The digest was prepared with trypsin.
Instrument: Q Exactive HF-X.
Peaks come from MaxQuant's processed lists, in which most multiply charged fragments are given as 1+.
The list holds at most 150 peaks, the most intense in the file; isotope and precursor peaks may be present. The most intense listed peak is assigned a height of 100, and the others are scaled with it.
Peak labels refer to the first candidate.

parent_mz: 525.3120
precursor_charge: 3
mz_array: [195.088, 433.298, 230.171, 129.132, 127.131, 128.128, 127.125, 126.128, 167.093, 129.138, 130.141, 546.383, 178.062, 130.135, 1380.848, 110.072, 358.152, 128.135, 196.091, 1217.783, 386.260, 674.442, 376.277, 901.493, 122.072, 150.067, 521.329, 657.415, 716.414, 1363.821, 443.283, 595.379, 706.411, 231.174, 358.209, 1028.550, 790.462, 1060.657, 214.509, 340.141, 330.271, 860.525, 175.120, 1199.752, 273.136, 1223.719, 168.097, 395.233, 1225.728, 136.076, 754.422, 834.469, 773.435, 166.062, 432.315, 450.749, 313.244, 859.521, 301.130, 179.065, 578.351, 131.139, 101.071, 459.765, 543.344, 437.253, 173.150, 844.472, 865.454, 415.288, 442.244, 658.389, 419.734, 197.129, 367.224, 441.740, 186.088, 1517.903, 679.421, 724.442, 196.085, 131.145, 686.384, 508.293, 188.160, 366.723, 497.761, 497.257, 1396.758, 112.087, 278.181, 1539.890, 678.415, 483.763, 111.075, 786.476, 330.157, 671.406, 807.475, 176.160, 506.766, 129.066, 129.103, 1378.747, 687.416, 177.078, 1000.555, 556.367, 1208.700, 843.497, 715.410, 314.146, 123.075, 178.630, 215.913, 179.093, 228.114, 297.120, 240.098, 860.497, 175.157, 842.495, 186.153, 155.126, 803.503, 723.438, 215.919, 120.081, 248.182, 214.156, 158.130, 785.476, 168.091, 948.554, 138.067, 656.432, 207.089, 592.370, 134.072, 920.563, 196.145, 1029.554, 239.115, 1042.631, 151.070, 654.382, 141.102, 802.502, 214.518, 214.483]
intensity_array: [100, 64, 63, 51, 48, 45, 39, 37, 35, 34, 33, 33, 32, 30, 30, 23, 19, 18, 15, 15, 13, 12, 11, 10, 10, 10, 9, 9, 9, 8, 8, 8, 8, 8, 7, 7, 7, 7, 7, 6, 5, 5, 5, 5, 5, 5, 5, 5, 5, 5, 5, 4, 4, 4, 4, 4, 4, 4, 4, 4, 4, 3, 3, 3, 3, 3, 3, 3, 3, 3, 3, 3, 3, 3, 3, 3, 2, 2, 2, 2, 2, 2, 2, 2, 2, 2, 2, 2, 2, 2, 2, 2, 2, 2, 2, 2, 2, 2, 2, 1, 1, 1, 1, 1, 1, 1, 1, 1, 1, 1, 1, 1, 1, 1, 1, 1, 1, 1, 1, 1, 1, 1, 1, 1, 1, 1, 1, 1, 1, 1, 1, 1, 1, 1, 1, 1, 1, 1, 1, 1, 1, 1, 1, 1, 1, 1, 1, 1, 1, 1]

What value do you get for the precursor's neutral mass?
By the relation M = (m/z − 1.00728) × 3, M is 1572.914 Da.

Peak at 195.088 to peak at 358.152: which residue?
Gap of 163.064 observed, consistent with residue mass 163.063 for tyrosine (Y).

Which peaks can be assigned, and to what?
imm(Q) (101.07) | imm(H) (110.07) | imm(H) 13C (111.08) | tag reporter (126.13) | tag reporter (127.13) | tag reporter (127.13) | tag reporter (128.13) | tag reporter (128.14) | tag reporter (129.13) | tag reporter (129.14) | tag reporter (130.14) | tag reporter (130.14) | tag reporter (131.14) | tag reporter (131.15) | imm(Y) (136.08) | a2 (167.09) | a2 13C (168.10) | b2-H2O (177.08) | int GQ (186.09) | b2 (195.09) | b2 13C (196.09) | intact tag (230.17) | intact tag 13C (231.17) | int HY-CO (273.14) | int HY (301.13) | int GQQ (314.15) | a3 (330.16) | b3-H2O (340.14) | b3 (358.15) | b4(2+) (358.21) | y1 (376.28) | y2-H2O (415.29) | y2 (433.30) | b6-H2O(2+) (441.74) | b6-H2O(2+) 13C (442.24) | b6(2+) (450.75) | int YK[+229.1629] (521.33) | int K[+229.1629]GQ (543.34) | y3 (546.38) | int YK[+229.1629]G (578.35) | y4-H2O (656.43) | y4-NH3 (657.42) | int HYK[+229.1629] (658.39) | int K[+229.1629]GQQ (671.41) | y4 (674.44) | a4 (687.42) | int YK[+229.1629]GQ (706.41) | b4 (715.41) | b5-H2O (754.42) | y5-NH3 (785.48) | y5 (802.50) | y6-NH3 (842.50) | y6 (859.52) | a7 (1000.56) | b7 (1028.55) | b7 13C (1029.55) | y7-NH3 (1199.75)

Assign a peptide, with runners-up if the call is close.
GHYK[+229.1629]GQQIGK[+229.1629], 99%

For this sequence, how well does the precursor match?
theoretical_mz=525.3120; error=0.0 ppm.